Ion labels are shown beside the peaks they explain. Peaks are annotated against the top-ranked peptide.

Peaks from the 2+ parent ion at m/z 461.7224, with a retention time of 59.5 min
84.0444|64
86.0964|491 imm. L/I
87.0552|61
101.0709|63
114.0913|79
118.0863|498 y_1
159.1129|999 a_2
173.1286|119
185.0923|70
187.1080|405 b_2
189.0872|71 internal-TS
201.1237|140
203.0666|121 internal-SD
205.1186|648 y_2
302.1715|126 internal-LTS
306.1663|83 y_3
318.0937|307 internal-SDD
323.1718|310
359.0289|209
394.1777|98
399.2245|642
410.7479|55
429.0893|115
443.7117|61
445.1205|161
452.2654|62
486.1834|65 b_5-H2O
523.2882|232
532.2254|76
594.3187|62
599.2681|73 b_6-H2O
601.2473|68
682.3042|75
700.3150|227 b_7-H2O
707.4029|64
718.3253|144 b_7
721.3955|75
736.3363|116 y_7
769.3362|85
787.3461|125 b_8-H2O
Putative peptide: SVSDDLTSV
Confidence: confident
PTMs: none
Matched intensity: 60%
Backbone bonds with an ion: 4 of 8
Protein: E3 ubiquitin-protein ligase TRIM35 (TRIM35, Q9UPQ4)
Residues the ladder does not order: S1-V2, S3-L6

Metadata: The specimen is from Homo sapiens. The experiment did not involve protease digestion of the sample. For these measurements the instrument was Orbitrap Fusion and fragmentation was done by HCD.